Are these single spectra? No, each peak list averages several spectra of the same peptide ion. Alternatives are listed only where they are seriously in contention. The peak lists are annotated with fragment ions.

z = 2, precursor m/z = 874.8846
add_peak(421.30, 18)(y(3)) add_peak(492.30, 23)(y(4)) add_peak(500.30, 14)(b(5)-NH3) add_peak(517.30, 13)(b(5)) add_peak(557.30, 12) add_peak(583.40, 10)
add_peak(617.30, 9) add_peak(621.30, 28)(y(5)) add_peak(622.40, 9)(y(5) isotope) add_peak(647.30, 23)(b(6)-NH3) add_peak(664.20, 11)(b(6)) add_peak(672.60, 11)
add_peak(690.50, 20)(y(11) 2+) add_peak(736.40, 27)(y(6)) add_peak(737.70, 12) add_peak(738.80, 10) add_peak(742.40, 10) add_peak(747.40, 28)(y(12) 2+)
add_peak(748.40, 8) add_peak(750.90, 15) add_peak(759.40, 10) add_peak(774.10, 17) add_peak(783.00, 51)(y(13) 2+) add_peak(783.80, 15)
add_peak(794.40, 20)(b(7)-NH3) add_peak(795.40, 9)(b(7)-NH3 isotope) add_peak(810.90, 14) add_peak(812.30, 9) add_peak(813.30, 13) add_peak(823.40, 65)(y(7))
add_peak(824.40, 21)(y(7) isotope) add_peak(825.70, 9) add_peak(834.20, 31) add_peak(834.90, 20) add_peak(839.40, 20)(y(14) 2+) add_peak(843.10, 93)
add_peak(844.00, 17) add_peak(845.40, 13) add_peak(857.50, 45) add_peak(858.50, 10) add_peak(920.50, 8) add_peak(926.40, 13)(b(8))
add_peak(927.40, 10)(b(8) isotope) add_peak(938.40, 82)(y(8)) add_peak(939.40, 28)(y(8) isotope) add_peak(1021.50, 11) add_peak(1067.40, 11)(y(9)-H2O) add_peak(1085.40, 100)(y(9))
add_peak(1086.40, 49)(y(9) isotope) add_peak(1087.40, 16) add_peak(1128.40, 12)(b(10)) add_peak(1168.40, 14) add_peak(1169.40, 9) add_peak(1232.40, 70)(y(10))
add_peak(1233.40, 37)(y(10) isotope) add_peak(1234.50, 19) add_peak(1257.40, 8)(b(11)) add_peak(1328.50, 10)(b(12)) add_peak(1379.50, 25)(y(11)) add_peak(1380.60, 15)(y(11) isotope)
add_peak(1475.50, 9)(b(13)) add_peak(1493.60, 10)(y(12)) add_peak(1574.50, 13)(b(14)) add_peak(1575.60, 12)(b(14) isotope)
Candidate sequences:
- ALANFM(+15.99)FDSDEAM(+15.99)VR 99%
Modified residues: oxidation on M6 and oxidation on M13
Calculated monoisotopic mass: 1747.7546 Da
Share of listed intensity explained: 65%
From protein: Chaperone protein ClpB (clpB, P63284)
Order not shown by the fragments: none

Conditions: The biological source of the sample is Escherichia coli. Which fragmentation method? CID. Fragments were measured at unit resolution, so match them within 0.5 m/z.